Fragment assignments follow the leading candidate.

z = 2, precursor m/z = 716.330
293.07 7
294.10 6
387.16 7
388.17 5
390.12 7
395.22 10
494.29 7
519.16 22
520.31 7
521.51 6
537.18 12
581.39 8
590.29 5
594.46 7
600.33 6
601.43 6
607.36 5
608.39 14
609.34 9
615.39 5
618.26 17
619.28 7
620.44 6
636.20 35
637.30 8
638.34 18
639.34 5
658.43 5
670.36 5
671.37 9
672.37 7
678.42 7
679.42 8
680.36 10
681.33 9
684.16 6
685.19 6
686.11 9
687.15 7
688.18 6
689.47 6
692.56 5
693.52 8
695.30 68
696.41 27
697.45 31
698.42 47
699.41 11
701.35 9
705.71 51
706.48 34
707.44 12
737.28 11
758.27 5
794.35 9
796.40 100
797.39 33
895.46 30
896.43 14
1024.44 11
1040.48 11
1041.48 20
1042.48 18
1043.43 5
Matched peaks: 395.22: y3 | 494.29: y4 | 581.39: y5 | 638.34: y6 | 695.30: y7 | 796.40: y8 | 895.46: y9 | 1024.44: y10 | 594.46: y11(2+) | 537.18: b4 | 636.20: b5 | 737.28: b6 | 794.35: b7 | 678.42: y7-NH3 | 390.12: b3-H2O | 519.16: b4-H2O | 618.26: b5-H2O | 520.31: b4-H2O iso1 | 619.28: b5-H2O iso1 | 637.30: b5 iso1 | 639.34: y6 iso1 | 696.41: y7 iso1 | 797.39: y8 iso1 | 896.43: y9 iso1
Plausible peptides: {"EDYEVTGGSVTFK": 0.99}
Modifications: none | Formula: C63H94N14O24 | Monoisotopic mass: 1430.6565 Da | Explained intensity: 52% | Backbone bonds with an ion: 9 of 12 | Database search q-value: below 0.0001 | Observed mass: 1430.645 Da | Stretches of unproven order: E1-D2, T11-K13

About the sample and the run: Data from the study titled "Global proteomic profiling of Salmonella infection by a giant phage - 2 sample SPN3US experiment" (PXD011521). Proteolysis was carried out with trypsin. Instrument | LTQ Orbitrap Velos. Fragment masses are of low resolution, good to about 0.5 m/z.